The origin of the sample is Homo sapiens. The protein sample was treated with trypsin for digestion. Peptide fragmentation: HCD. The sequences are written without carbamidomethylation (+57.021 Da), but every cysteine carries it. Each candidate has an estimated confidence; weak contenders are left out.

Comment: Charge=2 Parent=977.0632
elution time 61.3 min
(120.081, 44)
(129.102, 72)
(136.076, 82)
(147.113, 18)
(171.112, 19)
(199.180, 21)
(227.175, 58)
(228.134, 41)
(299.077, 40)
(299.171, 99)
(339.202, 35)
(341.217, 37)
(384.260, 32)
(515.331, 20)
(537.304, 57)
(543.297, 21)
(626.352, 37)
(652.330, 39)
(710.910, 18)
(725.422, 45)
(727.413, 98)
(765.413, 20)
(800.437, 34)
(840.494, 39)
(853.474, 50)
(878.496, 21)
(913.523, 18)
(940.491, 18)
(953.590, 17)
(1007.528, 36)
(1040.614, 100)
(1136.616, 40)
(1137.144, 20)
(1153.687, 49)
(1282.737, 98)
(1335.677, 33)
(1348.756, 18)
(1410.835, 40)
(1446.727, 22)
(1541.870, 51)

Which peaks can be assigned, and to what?
internal LL-CO 199.18
internal LL 227.18
internal NI 228.13
b3 299.17
internal NLL 341.22
y3-NH3 384.26
y4 515.33
b5 543.30
y6 727.41
b7 800.44
y7 840.49
b8 913.52
y8 953.59
y9 1040.61
y10 1153.69
y11 1282.74
y12 1410.84
y13 1541.87

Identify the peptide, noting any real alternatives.
LANIMKEISLLPDNLLR
How sure: high, 99%

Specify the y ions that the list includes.
y4, y6, y7, y8, y9, y10, y11, y12 and y13.

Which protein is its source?
[Pyruvate dehydrogenase (acetyl-transferring)] kinase isozyme 1, mitochondrial (PDK1, Q15118), residues 87 to 103.

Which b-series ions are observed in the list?
b3, b5, b7 and b8.